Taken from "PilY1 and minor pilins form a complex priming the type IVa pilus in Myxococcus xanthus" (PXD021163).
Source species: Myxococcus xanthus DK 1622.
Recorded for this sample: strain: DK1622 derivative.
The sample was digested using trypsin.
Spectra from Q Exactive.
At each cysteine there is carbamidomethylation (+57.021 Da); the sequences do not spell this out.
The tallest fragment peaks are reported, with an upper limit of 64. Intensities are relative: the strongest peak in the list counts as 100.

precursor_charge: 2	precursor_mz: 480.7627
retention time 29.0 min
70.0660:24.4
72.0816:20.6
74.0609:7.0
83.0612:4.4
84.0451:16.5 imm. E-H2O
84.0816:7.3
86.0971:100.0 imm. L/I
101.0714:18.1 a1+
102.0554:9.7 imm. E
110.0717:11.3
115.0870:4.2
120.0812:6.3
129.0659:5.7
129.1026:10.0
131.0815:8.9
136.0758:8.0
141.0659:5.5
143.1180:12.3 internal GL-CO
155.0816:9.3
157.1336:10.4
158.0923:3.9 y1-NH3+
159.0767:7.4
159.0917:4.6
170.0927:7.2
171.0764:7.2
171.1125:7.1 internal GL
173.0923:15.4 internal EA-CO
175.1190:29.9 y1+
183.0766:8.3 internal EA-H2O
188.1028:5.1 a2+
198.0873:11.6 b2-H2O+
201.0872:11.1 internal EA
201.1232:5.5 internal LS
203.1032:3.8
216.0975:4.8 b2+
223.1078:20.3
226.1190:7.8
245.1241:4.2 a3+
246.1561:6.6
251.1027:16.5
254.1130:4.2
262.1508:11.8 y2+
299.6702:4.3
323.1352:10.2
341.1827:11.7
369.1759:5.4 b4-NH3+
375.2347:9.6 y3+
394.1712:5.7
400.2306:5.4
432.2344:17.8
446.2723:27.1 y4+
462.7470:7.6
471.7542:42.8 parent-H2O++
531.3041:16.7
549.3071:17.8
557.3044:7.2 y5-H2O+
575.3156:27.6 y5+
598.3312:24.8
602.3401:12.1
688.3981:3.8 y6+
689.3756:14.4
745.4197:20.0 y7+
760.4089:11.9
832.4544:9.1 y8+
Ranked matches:
#1 QSGLEALSR (prob. 90%)
Modifications: none; Monoisotopic mass: 959.5036 Da; Mass error: +7.5 ppm; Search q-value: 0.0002; Protein match: ABC transporter, permease protein (MXAN_2429, Q1D9M4); Protein positions: 444-452; Precursor neutral mass: 959.511 Da; Order taken from the database: none